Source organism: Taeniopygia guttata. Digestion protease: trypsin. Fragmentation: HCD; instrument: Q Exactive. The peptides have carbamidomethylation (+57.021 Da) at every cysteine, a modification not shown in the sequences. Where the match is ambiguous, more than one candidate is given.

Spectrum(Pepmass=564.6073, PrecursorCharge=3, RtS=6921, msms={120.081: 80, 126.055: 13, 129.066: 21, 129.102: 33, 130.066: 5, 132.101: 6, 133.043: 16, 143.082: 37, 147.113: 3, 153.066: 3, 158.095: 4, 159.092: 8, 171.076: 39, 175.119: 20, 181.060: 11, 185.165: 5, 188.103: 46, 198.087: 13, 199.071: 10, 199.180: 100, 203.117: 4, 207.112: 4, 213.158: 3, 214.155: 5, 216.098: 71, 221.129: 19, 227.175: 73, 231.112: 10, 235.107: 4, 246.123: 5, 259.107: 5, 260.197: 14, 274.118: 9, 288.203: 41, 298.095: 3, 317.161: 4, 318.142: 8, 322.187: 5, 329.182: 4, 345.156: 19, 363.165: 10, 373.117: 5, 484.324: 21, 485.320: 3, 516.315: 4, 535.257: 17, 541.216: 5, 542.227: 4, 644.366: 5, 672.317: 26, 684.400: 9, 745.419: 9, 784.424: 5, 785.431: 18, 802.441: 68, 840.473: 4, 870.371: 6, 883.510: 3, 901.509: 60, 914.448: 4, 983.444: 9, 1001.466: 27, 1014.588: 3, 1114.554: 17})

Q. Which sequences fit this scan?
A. NTFSQLSELHCDKL
P(correct): 0.99
Next best: -

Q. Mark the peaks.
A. [(120.081, "imm. F"), (132.101, "y1"), (133.043, "imm. C(cam)"), (188.103, "a2"), (198.087, "b2-H2O"), (199.071, "b2-NH3"), (216.098, "b2"), (260.197, "y2"), (329.182, "int SQL"), (345.156, "b3-H2O"), (363.165, "b3"), (535.257, "y4"), (541.216, "int HCDK"), (672.317, "y5"), (914.448, "y7"), (983.444, "y8-H2O"), (1001.466, "y8"), (1114.554, "y9")]

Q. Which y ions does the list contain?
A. y1, y2, y4, y5, y7, y8 and y9.